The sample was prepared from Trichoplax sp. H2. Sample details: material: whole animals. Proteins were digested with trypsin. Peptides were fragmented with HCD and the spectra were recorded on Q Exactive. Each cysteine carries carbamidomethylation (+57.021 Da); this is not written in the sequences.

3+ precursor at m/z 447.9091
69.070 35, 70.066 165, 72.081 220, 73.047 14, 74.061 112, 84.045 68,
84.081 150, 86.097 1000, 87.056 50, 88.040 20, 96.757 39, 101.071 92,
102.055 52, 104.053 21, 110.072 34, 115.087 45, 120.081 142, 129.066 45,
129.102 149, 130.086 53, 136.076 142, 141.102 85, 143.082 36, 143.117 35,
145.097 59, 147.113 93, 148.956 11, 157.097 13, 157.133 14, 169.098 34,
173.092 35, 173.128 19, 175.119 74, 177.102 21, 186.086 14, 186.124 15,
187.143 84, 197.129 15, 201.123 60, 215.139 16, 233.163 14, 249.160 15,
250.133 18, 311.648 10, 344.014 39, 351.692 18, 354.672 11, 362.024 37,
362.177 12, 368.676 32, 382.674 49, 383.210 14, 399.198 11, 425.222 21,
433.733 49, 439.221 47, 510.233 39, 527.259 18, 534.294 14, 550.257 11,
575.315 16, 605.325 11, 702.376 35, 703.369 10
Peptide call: GAGQNVIPASTGAAK
How sure: very strong
Close rivals: none
Calculated mass: 1340.7048 Da | Mass error: +0.5 ppm | Matched intensity: 68% | Backbone bonds with an ion: 8 of 14 | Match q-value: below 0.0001 | Precursor neutral mass: 1340.705 Da | Order not shown by the fragments: G1-A2, Q4-V6, S10-G12
Peak identities:
69.070 35 (unknown), 70.066 165 (Imm-P), 72.081 220 (Imm-V), 73.047 14 (unknown), 74.061 112 (y1^2), 84.045 68 (Imm-Q-NH3),
84.081 150 (Imm-K-NH3), 86.097 1000 (Imm-L/I), 87.056 50 (Imm-N), 88.040 20 (unknown), 96.757 39 (unknown), 101.071 92 (a2),
102.055 52 (unknown), 104.053 21 (unknown), 110.072 34 (unknown), 115.087 45 (internal AA-CO), 120.081 142 (unknown), 129.066 45 (b2),
129.102 149 (y1-H2O), 130.086 53 (y1-NH3), 136.076 142 (unknown), 141.102 85 (internal PA-CO), 143.082 36 (internal AA), 143.117 35 (unknown),
145.097 59 (y3^2), 147.113 93 (y1), 148.956 11 (unknown), 157.097 13 (unknown), 157.133 14 (unknown), 169.098 34 (internal PA),
173.092 35 (unknown), 173.128 19 (unknown), 175.119 74 (unknown), 177.102 21 (unknown), 186.086 14 (b3), 186.124 15 (unknown),
187.143 84 (unknown), 197.129 15 (unknown), 201.123 60 (y2-NH3), 215.139 16 (unknown), 233.163 14 (unknown), 249.160 15 (unknown),
250.133 18 (unknown), 311.648 10 (unknown), 344.014 39 (unknown), 351.692 18 (y8^2), 354.672 11 (unknown), 362.024 37 (unknown),
362.177 12 (unknown), 368.676 32 (unknown), 382.674 49 (unknown), 383.210 14 (unknown), 399.198 11 (internal GQNV), 425.222 21 (unknown),
433.733 49 (unknown), 439.221 47 (unknown), 510.233 39 (b6-NH3), 527.259 18 (b6), 534.294 14 (y6), 550.257 11 (unknown),
575.315 16 (unknown), 605.325 11 (y7), 702.376 35 (y8), 703.369 10 (unknown)